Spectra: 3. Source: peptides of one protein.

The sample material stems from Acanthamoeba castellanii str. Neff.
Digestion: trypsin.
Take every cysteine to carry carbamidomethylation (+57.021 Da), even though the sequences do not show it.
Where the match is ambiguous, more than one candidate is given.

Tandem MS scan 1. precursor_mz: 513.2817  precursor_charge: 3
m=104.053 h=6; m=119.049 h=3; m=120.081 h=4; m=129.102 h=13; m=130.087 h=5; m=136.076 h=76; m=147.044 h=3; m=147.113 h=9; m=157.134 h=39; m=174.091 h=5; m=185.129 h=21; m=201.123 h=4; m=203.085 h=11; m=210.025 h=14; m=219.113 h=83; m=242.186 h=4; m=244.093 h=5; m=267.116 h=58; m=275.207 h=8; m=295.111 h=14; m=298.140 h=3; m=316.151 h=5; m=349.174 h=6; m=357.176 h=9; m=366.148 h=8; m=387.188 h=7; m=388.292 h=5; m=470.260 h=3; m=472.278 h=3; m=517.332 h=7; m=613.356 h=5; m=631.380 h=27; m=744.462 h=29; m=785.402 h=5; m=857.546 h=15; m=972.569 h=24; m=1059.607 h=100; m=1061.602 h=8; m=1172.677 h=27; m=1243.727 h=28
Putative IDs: {"YMALSDLLNELKK": "99%"}
Peak annotations:
m=104.053 h=6 <imm M>; m=119.049 h=3 <unknown>; m=120.081 h=4 <unknown>; m=129.102 h=13 <y1-H2O>; m=130.087 h=5 <y1-NH3>; m=136.076 h=76 <imm Y>; m=147.044 h=3 <unknown>; m=147.113 h=9 <y1>; m=157.134 h=39 <internal-AL-CO>; m=174.091 h=5 <unknown>; m=185.129 h=21 <internal-AL>; m=201.123 h=4 <internal-LS>; m=203.085 h=11 <internal-MA>; m=210.025 h=14 <unknown>; m=219.113 h=83 <unknown>; m=242.186 h=4 <internal-LK>; m=244.093 h=5 <internal-NE>; m=267.116 h=58 <a2>; m=275.207 h=8 <y2>; m=295.111 h=14 <b2>; m=298.140 h=3 <internal-LSD-H2O>; m=316.151 h=5 <internal-LSD>; m=349.174 h=6 <unknown>; m=357.176 h=9 <internal-LNE>; m=366.148 h=8 <b3>; m=387.188 h=7 <internal-ALSD>; m=388.292 h=5 <y3>; m=470.260 h=3 <internal-LLNE>; m=472.278 h=3 <unknown>; m=517.332 h=7 <y4>; m=613.356 h=5 <unknown>; m=631.380 h=27 <y5>; m=744.462 h=29 <y6>; m=785.402 h=5 <unknown>; m=857.546 h=15 <y7>; m=972.569 h=24 <y8>; m=1059.607 h=100 <y9>; m=1061.602 h=8 <unknown>; m=1172.677 h=27 <y10>; m=1243.727 h=28 <y11>

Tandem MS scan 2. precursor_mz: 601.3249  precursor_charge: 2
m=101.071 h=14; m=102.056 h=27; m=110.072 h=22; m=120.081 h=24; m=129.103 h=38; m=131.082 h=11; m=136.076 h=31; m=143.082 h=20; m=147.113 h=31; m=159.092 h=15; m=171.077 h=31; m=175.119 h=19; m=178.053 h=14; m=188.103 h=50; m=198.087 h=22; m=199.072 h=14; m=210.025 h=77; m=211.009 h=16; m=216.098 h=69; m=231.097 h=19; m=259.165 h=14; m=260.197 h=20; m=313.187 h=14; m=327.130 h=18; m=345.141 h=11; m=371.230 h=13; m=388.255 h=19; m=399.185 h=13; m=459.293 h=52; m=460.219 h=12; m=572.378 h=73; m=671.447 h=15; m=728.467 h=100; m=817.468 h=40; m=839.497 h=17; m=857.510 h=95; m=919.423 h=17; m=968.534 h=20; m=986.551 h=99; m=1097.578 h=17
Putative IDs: {"NTEEGVLAQLK": "99%"}
Peak annotations:
m=101.071 h=14 <imm Q>; m=102.056 h=27 <imm E>; m=110.072 h=22 <unknown>; m=120.081 h=24 <unknown>; m=129.103 h=38 <y1-H2O>; m=131.082 h=11 <unknown>; m=136.076 h=31 <unknown>; m=143.082 h=20 <unknown>; m=147.113 h=31 <y1>; m=159.092 h=15 <unknown>; m=171.077 h=31 <unknown>; m=175.119 h=19 <unknown>; m=178.053 h=14 <unknown>; m=188.103 h=50 <a2>; m=198.087 h=22 <b2-H2O>; m=199.072 h=14 <b2-NH3>; m=210.025 h=77 <unknown>; m=211.009 h=16 <unknown>; m=216.098 h=69 <b2>; m=231.097 h=19 <internal-TE>; m=259.165 h=14 <unknown>; m=260.197 h=20 <y2>; m=313.187 h=14 <internal-LAQ>; m=327.130 h=18 <b3-H2O>; m=345.141 h=11 <b3>; m=371.230 h=13 <y3-NH3>; m=388.255 h=19 <y3>; m=399.185 h=13 <unknown>; m=459.293 h=52 <y4>; m=460.219 h=12 <unknown>; m=572.378 h=73 <y5>; m=671.447 h=15 <y6>; m=728.467 h=100 <y7>; m=817.468 h=40 <unknown>; m=839.497 h=17 <y8-H2O>; m=857.510 h=95 <y8>; m=919.423 h=17 <unknown>; m=968.534 h=20 <y9-H2O>; m=986.551 h=99 <y9>; m=1097.578 h=17 <unknown>

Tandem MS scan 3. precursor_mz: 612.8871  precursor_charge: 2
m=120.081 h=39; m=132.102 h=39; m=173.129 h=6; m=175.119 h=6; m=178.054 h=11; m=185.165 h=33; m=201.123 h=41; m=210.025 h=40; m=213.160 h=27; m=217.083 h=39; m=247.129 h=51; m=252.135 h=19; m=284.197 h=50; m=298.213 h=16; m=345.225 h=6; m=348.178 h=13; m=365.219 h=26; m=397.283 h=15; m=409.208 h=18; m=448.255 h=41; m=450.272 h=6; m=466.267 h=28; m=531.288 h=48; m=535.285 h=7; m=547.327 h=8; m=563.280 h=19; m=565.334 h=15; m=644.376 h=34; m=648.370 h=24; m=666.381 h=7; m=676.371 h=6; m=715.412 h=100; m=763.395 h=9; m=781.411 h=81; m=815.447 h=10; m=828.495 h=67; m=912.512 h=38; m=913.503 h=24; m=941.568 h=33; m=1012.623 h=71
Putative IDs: {"VLALLALGEIGR": "99%"}
Peak annotations:
m=120.081 h=39 <unknown>; m=132.102 h=39 <unknown>; m=173.129 h=6 <unknown>; m=175.119 h=6 <y1>; m=178.054 h=11 <unknown>; m=185.165 h=33 <a2>; m=201.123 h=41 <unknown>; m=210.025 h=40 <unknown>; m=213.160 h=27 <b2>; m=217.083 h=39 <unknown>; m=247.129 h=51 <unknown>; m=252.135 h=19 <unknown>; m=284.197 h=50 <b3>; m=298.213 h=16 <internal-LAL>; m=345.225 h=6 <y3>; m=348.178 h=13 <unknown>; m=365.219 h=26 <unknown>; m=397.283 h=15 <b4>; m=409.208 h=18 <unknown>; m=448.255 h=41 <unknown>; m=450.272 h=6 <unknown>; m=466.267 h=28 <unknown>; m=531.288 h=48 <y5>; m=535.285 h=7 <unknown>; m=547.327 h=8 <unknown>; m=563.280 h=19 <unknown>; m=565.334 h=15 <unknown>; m=644.376 h=34 <y6>; m=648.370 h=24 <unknown>; m=666.381 h=7 <unknown>; m=676.371 h=6 <unknown>; m=715.412 h=100 <y7>; m=763.395 h=9 <unknown>; m=781.411 h=81 <unknown>; m=815.447 h=10 <unknown>; m=828.495 h=67 <y8>; m=912.512 h=38 <unknown>; m=913.503 h=24 <unknown>; m=941.568 h=33 <unknown>; m=1012.623 h=71 <y10>

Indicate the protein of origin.
Cullinassociated and neddylation-dissociated 1, putative (ACA1_141950, L8HBC4).

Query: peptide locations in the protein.
YMALSDLLNELKK (22-34), NTEEGVLAQLK (382-392), VLALLALGEIGR (799-810).

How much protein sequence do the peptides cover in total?
Sequence coverage is 3% (36 of 1192 residues).